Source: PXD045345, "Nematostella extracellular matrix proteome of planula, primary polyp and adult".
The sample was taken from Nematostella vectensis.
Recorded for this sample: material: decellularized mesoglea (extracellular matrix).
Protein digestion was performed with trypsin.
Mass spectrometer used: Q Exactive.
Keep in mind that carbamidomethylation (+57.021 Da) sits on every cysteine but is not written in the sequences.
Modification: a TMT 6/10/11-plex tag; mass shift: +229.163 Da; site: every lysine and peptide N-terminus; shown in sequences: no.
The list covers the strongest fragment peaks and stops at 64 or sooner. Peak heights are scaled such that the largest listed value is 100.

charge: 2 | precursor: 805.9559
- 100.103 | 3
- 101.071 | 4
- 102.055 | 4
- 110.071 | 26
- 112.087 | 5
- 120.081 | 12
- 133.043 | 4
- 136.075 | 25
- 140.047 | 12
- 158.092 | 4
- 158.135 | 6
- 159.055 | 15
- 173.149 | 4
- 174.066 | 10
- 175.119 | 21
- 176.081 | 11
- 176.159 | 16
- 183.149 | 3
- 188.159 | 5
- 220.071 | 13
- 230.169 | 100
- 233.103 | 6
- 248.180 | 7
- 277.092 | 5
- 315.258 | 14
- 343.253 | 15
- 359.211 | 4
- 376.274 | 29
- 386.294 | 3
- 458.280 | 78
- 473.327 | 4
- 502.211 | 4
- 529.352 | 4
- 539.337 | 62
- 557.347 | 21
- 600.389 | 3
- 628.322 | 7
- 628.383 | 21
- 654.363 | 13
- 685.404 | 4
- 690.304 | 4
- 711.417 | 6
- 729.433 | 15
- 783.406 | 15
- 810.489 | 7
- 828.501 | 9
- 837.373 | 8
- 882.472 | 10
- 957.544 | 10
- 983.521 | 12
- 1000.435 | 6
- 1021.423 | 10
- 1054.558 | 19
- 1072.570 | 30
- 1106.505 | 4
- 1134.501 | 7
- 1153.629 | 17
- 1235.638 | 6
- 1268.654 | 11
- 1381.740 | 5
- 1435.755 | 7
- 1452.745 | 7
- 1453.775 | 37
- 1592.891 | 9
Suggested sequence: LDVATVEDYK 99%
Mods: only the fixed ones
Theoretical neutral mass: 1609.8969 Da
Error: +0.2 ppm
Intensity explained: 63%
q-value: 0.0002
Observed mass: 1609.897 Da
Peak assignments:
imm. E: 102.055
imm. Y: 136.075
tag ion: 230.169
a(1): 315.258
b(1): 343.253
y(1): 376.274
b(2): 458.280
a(3): 529.352
y(2): 539.337
b(3): 557.347
a(4): 600.389
b(4): 628.383
y(3): 654.363
b(5)-H2O: 711.417
b(5): 729.433
y(4): 783.406
b(6)-H2O: 810.489
b(6): 828.501
y(5): 882.472
b(7): 957.544
y(6): 983.521
y(7): 1054.558
b(8): 1072.570
y(8): 1153.629
b(9): 1235.638
y(9): 1268.654